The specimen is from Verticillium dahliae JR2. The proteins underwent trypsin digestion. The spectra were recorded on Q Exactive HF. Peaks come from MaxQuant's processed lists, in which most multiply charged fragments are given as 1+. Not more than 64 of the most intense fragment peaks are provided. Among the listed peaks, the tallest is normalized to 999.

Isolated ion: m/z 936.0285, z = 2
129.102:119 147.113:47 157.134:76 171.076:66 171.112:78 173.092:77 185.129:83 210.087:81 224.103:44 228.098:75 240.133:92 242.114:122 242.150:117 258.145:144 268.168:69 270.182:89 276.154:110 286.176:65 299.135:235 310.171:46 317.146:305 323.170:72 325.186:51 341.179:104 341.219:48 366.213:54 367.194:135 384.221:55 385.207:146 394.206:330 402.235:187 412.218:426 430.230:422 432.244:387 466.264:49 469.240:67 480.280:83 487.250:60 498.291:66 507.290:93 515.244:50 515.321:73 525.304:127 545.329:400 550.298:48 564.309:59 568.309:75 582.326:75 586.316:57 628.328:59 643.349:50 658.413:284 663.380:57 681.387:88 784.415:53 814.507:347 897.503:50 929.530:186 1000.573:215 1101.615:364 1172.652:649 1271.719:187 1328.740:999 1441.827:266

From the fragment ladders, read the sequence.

The precursor at m/z 936.0285, charge 2+, has a neutral mass of 1870.042 Da.

y series from the C-terminal end, starting value H2O + H+ (19.018):
y1 147.113: +128.095 = K
y2 276.154: +129.041 = E
y ion 432.244: +156.090 = tentatively R, or G + V, order unknown
y ion 545.329: +113.085 = L/I
y ion 658.413: +113.084 = L/I
y ion 814.507: +156.094 = tentatively R, or G + V, order unknown
y ion 929.530: +115.023 = D
y ion 1000.573: +71.043 = A
y ion 1101.615: +101.042 = T
y ion 1172.652: +71.037 = A
y ion 1271.719: +99.067 = V
y ion 1328.740: +57.021 = G
y ion 1441.827: +113.087 = L/I
The gap from the last y ion to the whole peptide (MH+) is 429.22, which corresponds to a stretch of undetermined residues

The b-ion series, read from the N-terminus, with a start of 1.007 (one proton):
b2 171.112: +170.105 = tentatively A + V, or G + L/I, order unknown
b3 258.145: +87.033 = S
b5 430.230: +172.085 = tentatively A + T, order unknown

That gives [170.105 Da]S[172.085 Da]LGVATAD[156.094 Da]LL[156.090 Da]EK; these steps do not settle the rest. Mass does not tell L from I, so L stands for either.

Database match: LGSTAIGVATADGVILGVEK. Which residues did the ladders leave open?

Gap 170.105 -> LG (170.106)
Gap 172.085 -> TA (172.085)
Gap 156.094 -> GV (156.090)
Gap 156.090 -> GV (156.090)
The peptide's calculated mass is 1870.041 Da.

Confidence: almost certain
Fragment annotation:
147.113	y1
276.154	y2
432.244	y4
545.329	y5
658.413	y6
814.507	y8
929.530	y9
1000.573	y10
1101.615	y11
1172.652	y12
1271.719	y13
1328.740	y14
1441.827	y15
171.112	b2
258.145	b3
430.230	b5
129.102	y1-H2O
240.133	b3-H2O
341.179	b4-H2O
412.218	b5-H2O
525.304	b6-H2O
582.326	b7-H2O
681.387	b8-H2O
402.235	a5
157.134	int. AI-CO
173.092	int. TA
185.129	int. AI
242.150	int. AIG
268.168	int. TAI-H2O
270.182	int. IGV
286.176	int. TAI
317.146	int. GSTA
341.219	int. AIGV
385.207	int. DGVI